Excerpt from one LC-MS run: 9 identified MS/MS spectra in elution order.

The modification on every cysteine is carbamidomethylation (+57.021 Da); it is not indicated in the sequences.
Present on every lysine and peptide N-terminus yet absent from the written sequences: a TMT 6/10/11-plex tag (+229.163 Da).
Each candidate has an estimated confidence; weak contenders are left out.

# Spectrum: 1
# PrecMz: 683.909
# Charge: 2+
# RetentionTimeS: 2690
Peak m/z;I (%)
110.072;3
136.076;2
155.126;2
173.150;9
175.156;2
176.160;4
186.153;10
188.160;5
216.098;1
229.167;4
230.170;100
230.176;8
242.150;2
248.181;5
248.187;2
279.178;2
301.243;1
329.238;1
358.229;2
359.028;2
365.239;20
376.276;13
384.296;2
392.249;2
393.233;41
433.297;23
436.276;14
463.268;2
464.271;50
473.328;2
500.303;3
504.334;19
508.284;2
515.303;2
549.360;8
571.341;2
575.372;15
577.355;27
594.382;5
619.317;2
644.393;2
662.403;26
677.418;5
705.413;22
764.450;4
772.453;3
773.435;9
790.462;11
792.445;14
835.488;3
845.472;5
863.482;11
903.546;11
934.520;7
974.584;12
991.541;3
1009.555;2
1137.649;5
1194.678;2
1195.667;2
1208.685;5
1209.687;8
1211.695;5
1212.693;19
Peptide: YALQSAAGK (0.99)
Peak assignments: Imm-Y (136.08) | internal QS (216.10) | cleaved tag (230.17) | internal LQ (242.15) | a1 (365.24) | y1 (376.28) | b1 (393.23) | y2 (433.30) | a2 (436.28) | b2 (464.27) | y3 (504.33) | a3 (549.36) | y4 (575.37) | b3 (577.36) | y5-H2O (644.39) | y5 (662.40) | a4 (677.42) | b4 (705.41) | a5 (764.45) | y6-H2O (772.45) | y6-NH3 (773.44) | y6 (790.46) | b5 (792.45) | a6 (835.49) | b6-H2O (845.47) | b6 (863.48) | y7 (903.55) | b7 (934.52) | y8 (974.58) | b8 (991.54)

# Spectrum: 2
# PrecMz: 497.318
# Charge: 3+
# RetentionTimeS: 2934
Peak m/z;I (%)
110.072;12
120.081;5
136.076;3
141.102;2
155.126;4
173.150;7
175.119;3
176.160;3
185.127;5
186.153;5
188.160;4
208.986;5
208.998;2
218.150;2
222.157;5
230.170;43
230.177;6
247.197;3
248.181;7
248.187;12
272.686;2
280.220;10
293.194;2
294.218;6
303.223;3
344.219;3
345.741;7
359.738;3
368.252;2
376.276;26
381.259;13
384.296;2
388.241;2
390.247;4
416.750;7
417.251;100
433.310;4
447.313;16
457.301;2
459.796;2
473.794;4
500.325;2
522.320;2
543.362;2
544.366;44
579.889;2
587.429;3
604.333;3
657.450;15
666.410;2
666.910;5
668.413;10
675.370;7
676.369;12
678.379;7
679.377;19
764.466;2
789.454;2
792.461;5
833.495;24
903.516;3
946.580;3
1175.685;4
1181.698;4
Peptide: KMDIPAK (0.99)
Peak assignments: cleaved tag (230.17) | y3²⁺ (272.69) | b1²⁺ (294.22) | b2²⁺ (359.74) | y1 (376.28) | b3²⁺ (417.25) | y2 (447.31) | b4²⁺ (473.79) | b5²⁺ (522.32) | y3 (544.37) | b1 (587.43) | y4 (657.45) | b3 (833.50) | y6 (903.52) | b4 (946.58)

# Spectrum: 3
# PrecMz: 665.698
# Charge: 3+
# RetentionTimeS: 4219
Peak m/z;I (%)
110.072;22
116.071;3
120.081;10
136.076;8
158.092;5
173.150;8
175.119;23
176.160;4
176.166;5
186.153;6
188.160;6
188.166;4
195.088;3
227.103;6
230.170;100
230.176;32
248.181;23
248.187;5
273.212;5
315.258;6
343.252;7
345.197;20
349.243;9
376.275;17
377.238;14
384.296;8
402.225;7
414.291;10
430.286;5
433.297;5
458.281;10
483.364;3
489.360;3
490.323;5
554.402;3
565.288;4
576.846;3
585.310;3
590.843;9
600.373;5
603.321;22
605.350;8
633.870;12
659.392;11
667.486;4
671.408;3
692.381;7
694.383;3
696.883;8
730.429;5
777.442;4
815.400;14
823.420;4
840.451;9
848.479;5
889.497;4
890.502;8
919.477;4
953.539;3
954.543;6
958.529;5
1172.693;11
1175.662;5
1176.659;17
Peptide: DLFSMKPDQSNVR (0.99)
Peak assignments: Imm-F (120.08) | y1-NH3 (158.09) | y1 (175.12) | cleaved tag (230.17) | b1 (345.20) | a2 (430.29) | b2 (458.28) | y5-H2O (585.31) | b6²⁺ (590.84) | y5 (603.32) | b3 (605.35) | b4 (692.38) | b8²⁺ (696.88) | y7 (815.40) | b5 (823.42)

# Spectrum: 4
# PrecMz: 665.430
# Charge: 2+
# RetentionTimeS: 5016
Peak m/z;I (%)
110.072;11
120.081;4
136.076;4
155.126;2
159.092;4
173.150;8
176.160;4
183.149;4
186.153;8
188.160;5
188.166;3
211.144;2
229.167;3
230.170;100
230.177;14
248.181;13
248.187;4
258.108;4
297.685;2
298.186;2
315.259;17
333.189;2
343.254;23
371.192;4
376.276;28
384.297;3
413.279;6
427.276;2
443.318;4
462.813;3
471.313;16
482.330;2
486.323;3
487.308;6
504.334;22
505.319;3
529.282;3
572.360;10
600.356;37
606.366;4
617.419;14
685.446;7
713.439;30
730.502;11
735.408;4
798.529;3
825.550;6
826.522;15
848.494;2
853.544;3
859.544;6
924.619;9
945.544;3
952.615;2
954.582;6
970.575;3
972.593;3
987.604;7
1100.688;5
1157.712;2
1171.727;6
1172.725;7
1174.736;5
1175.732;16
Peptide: LQELIQK (0.99)
Peak assignments: cleaved tag (230.17) | internal QE (258.11) | a1 (315.26) | b1 (343.25) | internal QEL (371.19) | y1 (376.28) | a2 (443.32) | b2 (471.31) | y2-H2O (486.32) | y2-NH3 (487.31) | y2 (504.33) | a3 (572.36) | b3 (600.36) | y3 (617.42) | a4 (685.45) | b4 (713.44) | y4 (730.50) | a5 (798.53) | b5 (826.52) | y5 (859.54) | b6 (954.58) | y6-NH3 (970.58) | y6 (987.60)

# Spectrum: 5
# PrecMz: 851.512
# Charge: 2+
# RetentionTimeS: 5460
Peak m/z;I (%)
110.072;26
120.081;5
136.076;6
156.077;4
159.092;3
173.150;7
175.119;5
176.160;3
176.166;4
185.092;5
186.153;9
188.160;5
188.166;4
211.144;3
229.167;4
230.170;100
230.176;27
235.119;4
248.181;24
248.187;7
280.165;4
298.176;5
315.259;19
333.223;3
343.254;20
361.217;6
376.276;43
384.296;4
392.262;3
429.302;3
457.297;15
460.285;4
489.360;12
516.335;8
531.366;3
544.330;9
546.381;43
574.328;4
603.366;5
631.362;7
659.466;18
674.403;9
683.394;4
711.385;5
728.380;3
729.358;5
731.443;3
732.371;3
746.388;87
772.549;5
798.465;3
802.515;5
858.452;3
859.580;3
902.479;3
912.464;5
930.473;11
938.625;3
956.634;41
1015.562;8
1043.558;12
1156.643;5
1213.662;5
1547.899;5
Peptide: LNSSDPSLIGLK (0.99)
Peak assignments: internal PS (185.09) | cleaved tag (230.17) | internal PSL-H2O (280.17) | internal PSL (298.18) | a1 (315.26) | b1 (343.25) | y1 (376.28) | a2 (429.30) | b2 (457.30) | y2 (489.36) | a3 (516.34) | b3 (544.33) | y3 (546.38) | a4 (603.37) | b4 (631.36) | y4 (659.47) | b5-H2O (728.38) | b5-NH3 (729.36) | b5 (746.39) | y5 (772.55) | y6 (859.58) | a7 (902.48) | b7-H2O (912.46) | b7 (930.47) | y7-H2O (938.63) | y7 (956.63) | a8 (1015.56) | b8 (1043.56) | b9 (1156.64) | b10 (1213.66)

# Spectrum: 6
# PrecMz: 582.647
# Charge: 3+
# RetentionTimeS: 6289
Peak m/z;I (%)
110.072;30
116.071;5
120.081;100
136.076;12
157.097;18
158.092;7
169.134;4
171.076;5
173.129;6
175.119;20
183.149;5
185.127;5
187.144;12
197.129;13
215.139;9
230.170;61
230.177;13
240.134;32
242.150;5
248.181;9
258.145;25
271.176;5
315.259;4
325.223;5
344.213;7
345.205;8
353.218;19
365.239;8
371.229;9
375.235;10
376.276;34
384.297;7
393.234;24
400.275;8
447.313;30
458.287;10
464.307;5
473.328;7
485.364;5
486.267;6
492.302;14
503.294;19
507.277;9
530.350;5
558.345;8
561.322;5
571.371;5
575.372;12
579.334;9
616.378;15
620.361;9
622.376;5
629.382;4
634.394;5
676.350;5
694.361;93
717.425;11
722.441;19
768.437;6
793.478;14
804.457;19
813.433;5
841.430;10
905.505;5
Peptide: YVSDFTSTLQSIR (0.99)
Peak assignments: Imm-F (120.08) | Imm-Y (136.08) | y1-NH3 (158.09) | y1 (175.12) | internal TL-CO (187.14) | internal TL-H2O (197.13) | internal TL (215.14) | cleaved tag (230.17) | internal LQ (242.15) | y2-NH3 (271.18) | a1 (365.24) | y3 (375.24) | b1 (393.23) | a2 (464.31) | y4-NH3 (486.27) | b2 (492.30) | y4 (503.29) | b3-H2O (561.32) | b3 (579.33) | y5 (616.38) | b4-H2O (676.35) | b4 (694.36) | y6 (717.43) | y7 (804.46) | a5 (813.43) | b5 (841.43) | y8 (905.51)

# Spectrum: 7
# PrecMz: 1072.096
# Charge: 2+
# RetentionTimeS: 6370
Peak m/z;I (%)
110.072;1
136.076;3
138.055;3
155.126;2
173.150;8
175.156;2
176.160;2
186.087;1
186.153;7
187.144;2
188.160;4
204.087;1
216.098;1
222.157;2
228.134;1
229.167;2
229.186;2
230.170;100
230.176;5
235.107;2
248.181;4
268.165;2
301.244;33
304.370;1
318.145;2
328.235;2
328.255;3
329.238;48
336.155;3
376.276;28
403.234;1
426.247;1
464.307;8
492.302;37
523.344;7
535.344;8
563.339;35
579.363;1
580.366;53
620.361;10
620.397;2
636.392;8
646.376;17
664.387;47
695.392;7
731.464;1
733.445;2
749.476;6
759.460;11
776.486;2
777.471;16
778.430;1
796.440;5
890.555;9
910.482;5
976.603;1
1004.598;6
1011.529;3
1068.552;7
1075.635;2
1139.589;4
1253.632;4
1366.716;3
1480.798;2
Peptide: VYATILNAGTNTDGFK (0.99)
Peak assignments: Imm-Y (136.08) | internal NA (186.09) | internal TN (216.10) | internal LN (228.13) | cleaved tag (230.17) | internal YA (235.11) | a1 (301.24) | internal YAT-H2O (318.15) | b1 (329.24) | internal YAT (336.16) | y1 (376.28) | a2 (464.31) | b2 (492.30) | y2 (523.34) | a3 (535.34) | b3 (563.34) | y3 (580.37) | a4 (636.39) | b4-H2O (646.38) | b4 (664.39) | y4 (695.39) | a5 (749.48) | b5-H2O (759.46) | b5 (777.47) | y5-H2O (778.43) | y5 (796.44) | b6 (890.56) | y6 (910.48) | a7 (976.60) | b7 (1004.60) | y7 (1011.53) | y8 (1068.55) | b8 (1075.64) | y9 (1139.59) | y10 (1253.63) | y11 (1366.72)

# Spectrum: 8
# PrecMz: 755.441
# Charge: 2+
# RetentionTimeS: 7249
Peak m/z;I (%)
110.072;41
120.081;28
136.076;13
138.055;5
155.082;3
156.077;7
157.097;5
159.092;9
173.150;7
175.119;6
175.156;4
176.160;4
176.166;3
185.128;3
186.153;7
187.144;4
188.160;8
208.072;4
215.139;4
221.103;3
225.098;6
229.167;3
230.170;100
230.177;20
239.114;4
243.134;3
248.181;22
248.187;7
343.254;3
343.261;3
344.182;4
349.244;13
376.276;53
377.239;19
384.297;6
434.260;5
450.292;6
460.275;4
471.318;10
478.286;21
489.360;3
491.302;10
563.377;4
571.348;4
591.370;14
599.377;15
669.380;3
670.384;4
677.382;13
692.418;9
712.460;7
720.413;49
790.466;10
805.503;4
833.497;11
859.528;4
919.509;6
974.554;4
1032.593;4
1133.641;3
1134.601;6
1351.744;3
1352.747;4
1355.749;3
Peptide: FTLEIWDK (0.99)
Peak assignments: Imm-F (120.08) | Imm-W (159.09) | internal TL-CO (187.14) | internal TL (215.14) | cleaved tag (230.17) | internal LE (243.13) | internal TLE (344.18) | a1 (349.24) | y1 (376.28) | b1 (377.24) | a2 (450.29) | b2-H2O (460.28) | b2 (478.29) | y2 (491.30) | a3 (563.38) | b3 (591.37) | y3 (677.38) | a4 (692.42) | b4 (720.41) | y4 (790.47) | a5 (805.50) | b5 (833.50) | y5 (919.51) | y6 (1032.59) | y7 (1133.64) | b7 (1134.60)

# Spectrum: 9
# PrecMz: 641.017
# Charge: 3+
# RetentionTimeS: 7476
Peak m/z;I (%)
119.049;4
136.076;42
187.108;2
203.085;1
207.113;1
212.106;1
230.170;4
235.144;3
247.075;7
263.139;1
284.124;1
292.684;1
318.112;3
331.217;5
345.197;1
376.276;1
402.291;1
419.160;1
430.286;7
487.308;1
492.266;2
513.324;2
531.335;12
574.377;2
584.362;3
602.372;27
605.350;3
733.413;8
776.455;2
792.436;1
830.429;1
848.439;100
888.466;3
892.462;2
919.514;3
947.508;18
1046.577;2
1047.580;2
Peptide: DFLPADIQAQFAISR (0.90)
Peak assignments: cleaved tag (230.17) | b1 (345.20) | b2 (492.27) | b3 (605.35) | y7 (792.44) | b6 (888.47)

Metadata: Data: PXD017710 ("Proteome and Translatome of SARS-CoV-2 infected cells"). Biological source: Homo sapiens. Sample conditions: run type: fraction series; material: cells; fraction: 6. Cleaved with trypsin. Setup: Q Exactive HF, HCD.